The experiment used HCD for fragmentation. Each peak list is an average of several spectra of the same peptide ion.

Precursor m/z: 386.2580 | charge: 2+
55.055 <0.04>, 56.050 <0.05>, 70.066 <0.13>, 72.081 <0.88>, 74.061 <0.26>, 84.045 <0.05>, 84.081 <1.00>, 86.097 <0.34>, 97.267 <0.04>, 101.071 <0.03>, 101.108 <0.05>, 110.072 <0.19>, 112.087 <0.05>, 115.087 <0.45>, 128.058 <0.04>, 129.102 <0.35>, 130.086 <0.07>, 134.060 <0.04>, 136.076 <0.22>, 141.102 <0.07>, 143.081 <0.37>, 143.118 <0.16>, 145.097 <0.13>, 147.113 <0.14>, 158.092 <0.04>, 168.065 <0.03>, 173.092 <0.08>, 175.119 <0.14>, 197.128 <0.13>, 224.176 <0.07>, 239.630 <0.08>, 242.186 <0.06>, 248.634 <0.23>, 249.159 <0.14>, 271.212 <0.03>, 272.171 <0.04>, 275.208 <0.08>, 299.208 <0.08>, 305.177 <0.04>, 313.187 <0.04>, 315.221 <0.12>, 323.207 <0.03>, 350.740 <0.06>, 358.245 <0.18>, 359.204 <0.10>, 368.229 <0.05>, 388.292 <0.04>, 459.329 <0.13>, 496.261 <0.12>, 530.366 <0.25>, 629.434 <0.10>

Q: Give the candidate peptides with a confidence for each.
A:
1) AAVAAIKK [99%]

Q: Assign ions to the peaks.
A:
y1 147.11
y2 275.21
y3 388.29
y4 459.33
y5 530.37
y6 629.43
y6(2+) 315.22
y7(2+) 350.74
b2 143.08
b4 313.19
y1-18 129.10
y1-17 130.09
a2 115.09
internal-IK 242.19
immonium V 72.08
immonium K-17 84.08
immonium L/I 86.10
immonium K 101.11

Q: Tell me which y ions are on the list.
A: y1, y2, y3, y4, y5, y6 and y7.

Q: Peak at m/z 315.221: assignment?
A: Peak m/z 315.221 -> y6(2+): the last 6 residues (VAAIKK), charge 2+.

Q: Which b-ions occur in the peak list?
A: b2 and b4.